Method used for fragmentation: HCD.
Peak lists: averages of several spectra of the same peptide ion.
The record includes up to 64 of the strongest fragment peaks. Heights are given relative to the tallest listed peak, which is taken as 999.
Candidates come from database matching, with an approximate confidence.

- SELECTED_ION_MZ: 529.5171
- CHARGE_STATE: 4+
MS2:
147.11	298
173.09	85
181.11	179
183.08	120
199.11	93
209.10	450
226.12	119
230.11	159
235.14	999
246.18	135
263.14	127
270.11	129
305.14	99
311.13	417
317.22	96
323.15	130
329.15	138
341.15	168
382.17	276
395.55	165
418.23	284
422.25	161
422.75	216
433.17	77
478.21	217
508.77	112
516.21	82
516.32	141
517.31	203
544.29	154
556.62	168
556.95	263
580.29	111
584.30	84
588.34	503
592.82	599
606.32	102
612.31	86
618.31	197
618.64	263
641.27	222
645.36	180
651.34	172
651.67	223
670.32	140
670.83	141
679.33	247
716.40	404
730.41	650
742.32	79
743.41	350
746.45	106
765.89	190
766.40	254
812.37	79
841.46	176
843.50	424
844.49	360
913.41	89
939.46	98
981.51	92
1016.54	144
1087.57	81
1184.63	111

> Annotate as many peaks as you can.
y_1 147.11
internal AH-CO 181.11
internal TP 199.11
internal AH 209.10
internal PAG 226.12
a_2 235.14
y_2 246.18
b_2 263.14
internal EAQ-H2O 311.13
y_3 317.22
internal NAH 323.15
internal EAQ 329.15
internal PAGD 341.15
y_12+++ 395.55
y_8++ 422.75
y_10++ 508.77
y_5 516.32
y_11++ 544.29
y_17+++ 556.62
y_17+++ M+1 556.95
y_12-NH3++ 584.30
y_12++ 592.82
y_19+++ 618.31
y_19+++ M+1 618.64
y_6 645.36
y_7 716.40
y_16++ 765.89
y_16++ M+1 766.40
b_8-H2O 812.37
y_8 844.49
b_9-H2O 913.41
y_10 1016.54
y_11 1087.57
y_12 1184.63

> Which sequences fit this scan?
- YVNAHGTSTPAGDKAEAQAVK (99%)

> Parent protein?
3-oxoacyl-[acyl-carrier-protein] synthase 2 (fabF, P0AAI5), residues 300 to 320.

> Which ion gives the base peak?
m/z 235.14 = a_2; the first 2 residues (YV), charge 1+, minus CO.

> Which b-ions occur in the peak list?
b2.

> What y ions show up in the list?
y1, y2, y3, y5, y6, y7, y8, y10, y11, y12, y16, y17 and y19.